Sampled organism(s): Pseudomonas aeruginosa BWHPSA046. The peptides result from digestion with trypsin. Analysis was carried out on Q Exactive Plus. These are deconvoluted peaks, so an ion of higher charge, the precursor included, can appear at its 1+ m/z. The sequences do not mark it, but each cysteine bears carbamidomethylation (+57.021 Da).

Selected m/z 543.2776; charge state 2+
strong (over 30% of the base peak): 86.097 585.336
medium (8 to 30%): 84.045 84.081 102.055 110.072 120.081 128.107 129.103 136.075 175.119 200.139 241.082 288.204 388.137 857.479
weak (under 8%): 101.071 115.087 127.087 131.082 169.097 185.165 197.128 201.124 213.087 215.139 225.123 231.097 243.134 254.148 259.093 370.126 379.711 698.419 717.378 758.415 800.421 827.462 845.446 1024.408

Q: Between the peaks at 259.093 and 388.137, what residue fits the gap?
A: Difference 129.044, in line with glutamate (E) (residue mass 129.043).

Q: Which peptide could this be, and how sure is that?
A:
* EEEIPAELR: 0.99

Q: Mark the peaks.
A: 175.119 = y_1 +R | 288.204 = y_2 +L | 585.336 = y_5 +PAE | 698.419 = y_6 +I | 827.462 = y_7 +E | 259.093 = b_2 +EE | 388.137 = b_3 +E | 241.082 = b_2-H2O | 370.126 = b_3-H2O | 102.055 = a_1 | 231.097 = a_2 | 169.097 = internal PA | 215.139 = internal EI-CO | 225.123 = internal EI-H2O | 243.134 = internal EI | 84.045 = immonium E-H2O | 86.097 = immonium L/I

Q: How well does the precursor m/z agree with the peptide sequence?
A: Calculated m/z 543.2773 implies an error of +0.5 ppm.

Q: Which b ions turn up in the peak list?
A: b2 and b3.